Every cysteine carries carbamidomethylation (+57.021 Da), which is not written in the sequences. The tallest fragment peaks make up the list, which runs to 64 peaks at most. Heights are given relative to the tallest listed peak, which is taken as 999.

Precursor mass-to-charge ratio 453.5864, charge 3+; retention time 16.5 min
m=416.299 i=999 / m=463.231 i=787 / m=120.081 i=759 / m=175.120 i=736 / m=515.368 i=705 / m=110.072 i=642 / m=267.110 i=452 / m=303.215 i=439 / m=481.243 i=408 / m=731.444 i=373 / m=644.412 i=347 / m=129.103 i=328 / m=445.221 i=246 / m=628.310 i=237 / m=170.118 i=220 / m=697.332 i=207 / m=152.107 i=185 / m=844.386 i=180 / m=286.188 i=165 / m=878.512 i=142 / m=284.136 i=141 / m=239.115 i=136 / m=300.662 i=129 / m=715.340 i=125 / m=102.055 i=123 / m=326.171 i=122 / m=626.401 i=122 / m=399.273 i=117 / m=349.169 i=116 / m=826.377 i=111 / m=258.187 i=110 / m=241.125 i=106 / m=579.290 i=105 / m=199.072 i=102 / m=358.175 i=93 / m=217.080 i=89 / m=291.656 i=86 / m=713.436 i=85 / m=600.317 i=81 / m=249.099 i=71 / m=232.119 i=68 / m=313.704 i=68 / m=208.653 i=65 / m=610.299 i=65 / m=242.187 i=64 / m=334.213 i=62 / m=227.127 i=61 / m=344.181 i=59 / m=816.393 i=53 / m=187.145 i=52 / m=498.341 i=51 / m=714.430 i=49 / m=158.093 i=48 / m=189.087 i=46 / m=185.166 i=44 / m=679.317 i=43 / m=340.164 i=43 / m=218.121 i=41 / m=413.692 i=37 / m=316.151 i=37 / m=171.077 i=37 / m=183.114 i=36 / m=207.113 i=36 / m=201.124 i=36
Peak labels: 416.30 -> y3 | 463.23 -> b3-H2O | 120.08 -> immonium F | 175.12 -> y1 | 515.37 -> y4 | 110.07 -> immonium H | 267.11 -> b2 | 303.22 -> y2 | 481.24 -> b3 | 731.44 -> y6 | 644.41 -> y5 | 628.31 -> b4 | 697.33 -> b5-H2O | 844.39 -> b6 | 286.19 -> y2-NH3 | 878.51 -> y7 | 239.12 -> a2 | 715.34 -> b5 | 102.06 -> immonium E | 326.17 -> int EK(+86.04)-H2O | 626.40 -> y5-H2O | 399.27 -> y3-NH3 | 349.17 -> b5-H2O^2 | 826.38 -> b6-H2O | 258.19 -> y4^2 | 241.13 -> b3^2 | 358.18 -> b5^2 | 713.44 -> y6-H2O | 600.32 -> a4 | 249.10 -> b2-H2O | 232.12 -> b3-H2O^2 | 313.70 -> y5-H2O^2 | 208.65 -> y3^2 | 610.30 -> b4-H2O | 242.19 -> int LK | 344.18 -> int EK(+86.04) | 816.39 -> a6 | 498.34 -> y4-NH3 | 158.09 -> y1-NH3 | 413.69 -> b6-H2O^2 | 316.15 -> int SEV
Best hit: HEK(+86.04)FSEVLKR
Conf.: 90%
Monoisotopic mass: 1357.7354 Da
Error: +1.4 ppm
Explained intensity: 81%
Cleavages seen: 8 of 9
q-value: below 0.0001
Source protein: Creatine kinase B-type (Ckb, Q04447)
Residues: 305-314
Protein's organism: Mus musculus

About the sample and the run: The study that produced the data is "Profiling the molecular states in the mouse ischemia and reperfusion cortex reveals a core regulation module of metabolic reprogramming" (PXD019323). The sample was sourced from Mus musculus. The protease used was trypsin. Instrument: Q Exactive Plus, HCD.